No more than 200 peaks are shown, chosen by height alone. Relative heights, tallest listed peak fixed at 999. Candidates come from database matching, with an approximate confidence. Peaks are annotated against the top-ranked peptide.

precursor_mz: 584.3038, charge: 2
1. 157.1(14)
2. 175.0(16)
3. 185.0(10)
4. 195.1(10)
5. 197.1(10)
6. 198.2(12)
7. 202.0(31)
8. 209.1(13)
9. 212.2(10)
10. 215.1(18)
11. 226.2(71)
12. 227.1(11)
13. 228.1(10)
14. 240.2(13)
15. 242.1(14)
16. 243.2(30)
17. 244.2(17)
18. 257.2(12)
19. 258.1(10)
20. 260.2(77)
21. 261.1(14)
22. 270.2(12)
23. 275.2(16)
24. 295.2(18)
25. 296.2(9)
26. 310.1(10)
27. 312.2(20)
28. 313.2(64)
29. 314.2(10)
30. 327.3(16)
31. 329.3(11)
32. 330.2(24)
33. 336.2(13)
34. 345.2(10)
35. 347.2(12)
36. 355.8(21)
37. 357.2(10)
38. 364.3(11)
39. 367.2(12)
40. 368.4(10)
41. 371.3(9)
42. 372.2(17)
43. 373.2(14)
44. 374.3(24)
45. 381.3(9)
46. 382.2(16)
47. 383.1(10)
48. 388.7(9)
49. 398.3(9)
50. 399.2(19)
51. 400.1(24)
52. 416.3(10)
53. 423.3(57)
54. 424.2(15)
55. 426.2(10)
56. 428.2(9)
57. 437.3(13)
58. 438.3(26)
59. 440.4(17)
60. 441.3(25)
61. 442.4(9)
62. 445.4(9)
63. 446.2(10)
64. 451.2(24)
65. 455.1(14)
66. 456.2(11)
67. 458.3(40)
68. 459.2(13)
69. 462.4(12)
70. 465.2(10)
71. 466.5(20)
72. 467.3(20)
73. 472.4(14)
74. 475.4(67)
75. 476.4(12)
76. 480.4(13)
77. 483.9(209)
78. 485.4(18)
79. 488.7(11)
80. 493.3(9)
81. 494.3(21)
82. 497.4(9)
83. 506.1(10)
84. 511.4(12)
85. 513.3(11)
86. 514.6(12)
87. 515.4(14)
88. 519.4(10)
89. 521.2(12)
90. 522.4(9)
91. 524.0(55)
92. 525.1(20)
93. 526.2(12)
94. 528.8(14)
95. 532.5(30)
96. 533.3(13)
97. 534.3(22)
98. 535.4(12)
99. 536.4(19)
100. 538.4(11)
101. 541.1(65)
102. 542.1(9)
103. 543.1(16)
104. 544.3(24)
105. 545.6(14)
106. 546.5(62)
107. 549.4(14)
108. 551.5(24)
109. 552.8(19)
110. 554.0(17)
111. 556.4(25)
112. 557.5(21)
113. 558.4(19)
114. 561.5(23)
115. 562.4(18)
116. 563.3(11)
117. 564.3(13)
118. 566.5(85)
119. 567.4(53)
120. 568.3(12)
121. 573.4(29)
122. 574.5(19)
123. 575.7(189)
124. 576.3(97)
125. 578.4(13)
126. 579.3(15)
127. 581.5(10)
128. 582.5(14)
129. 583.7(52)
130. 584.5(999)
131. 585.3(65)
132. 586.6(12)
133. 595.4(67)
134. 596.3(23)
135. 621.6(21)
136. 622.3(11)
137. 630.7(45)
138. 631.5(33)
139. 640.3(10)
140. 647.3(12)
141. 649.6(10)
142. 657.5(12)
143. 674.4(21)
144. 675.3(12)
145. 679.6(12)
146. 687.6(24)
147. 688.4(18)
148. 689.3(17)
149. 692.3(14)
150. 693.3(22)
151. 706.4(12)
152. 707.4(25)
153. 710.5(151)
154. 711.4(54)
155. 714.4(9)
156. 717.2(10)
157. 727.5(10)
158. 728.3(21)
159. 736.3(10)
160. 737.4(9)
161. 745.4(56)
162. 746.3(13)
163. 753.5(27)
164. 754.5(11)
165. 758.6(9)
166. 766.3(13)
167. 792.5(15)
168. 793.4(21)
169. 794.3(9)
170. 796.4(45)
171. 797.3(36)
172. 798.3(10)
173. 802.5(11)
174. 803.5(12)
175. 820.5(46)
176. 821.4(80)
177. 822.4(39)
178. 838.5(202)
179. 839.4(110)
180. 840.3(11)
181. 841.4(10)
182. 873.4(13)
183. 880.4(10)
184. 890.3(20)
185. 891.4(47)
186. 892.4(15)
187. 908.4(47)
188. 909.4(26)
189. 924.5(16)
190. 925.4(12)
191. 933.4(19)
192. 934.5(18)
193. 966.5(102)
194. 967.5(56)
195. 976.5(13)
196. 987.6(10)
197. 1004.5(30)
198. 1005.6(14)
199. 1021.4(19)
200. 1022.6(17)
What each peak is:
260.2	y2 +LK
423.3	y3 +Y
494.3	y4 +A
595.4	y5 +T
710.5	y6 +D
355.8	y6^2+
838.5	y7 +Q
966.5	y8 +K
483.9	y8^2+
541.1	y9^2+ +N
202.0	b2 +SN
330.2	b3 +K
458.3	b4 +Q
573.4	b5 +D
674.4	b6 +T
745.4	b7 +A
908.4	b8 +Y
1021.4	b9 +L
243.2	y2-NH3
578.4	y5-NH3
820.5	y7-H2O
185.0	b2-NH3
312.2	b3-H2O
313.2	b3-NH3
441.3	b4-NH3
728.3	b7-NH3
891.4	b8-NH3
1004.5	b9-NH3
575.7	prec-H2O^2+
424.2	y3 13C
442.4	b4-NH3 13C
459.2	b4 13C
596.3	y5 13C
675.3	b6 13C
711.4	y6 13C
746.3	b7 13C
839.4	y7 13C
892.4	b8-NH3 13C
909.4	b8 13C
967.5	y8 13C
1005.6	b9-NH3 13C
Peptide: SNKQDTAYLK (99%)
Modified residues: none; Formula: C50H82N14O18; Calculated mass: 1166.5932 Da; Share of listed intensity explained: 35%; Bonds covered: 9 of 9; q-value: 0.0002

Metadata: Pooled cell aggregates bead-beaten, 30 kDa filter washed, FASP with DTT/iodoacetamide and trypsin; nanoLC C18 30 min gradient, Orbitrap Fusion Lumos positive ESI data-dependent acquisition, label-free. The sample: organism: enrichment culture (Acetobacterium wieringae and Comamonas sp.); material: cells; medium: H2/bicarbonate minimal medium; treatment: no isoprene; time: 10 days. Digestion of the proteins employed trypsin. MS/MS on Orbitrap Fusion Lumos, fragmentation by HCD. Fragment tolerance: 0.5 m/z.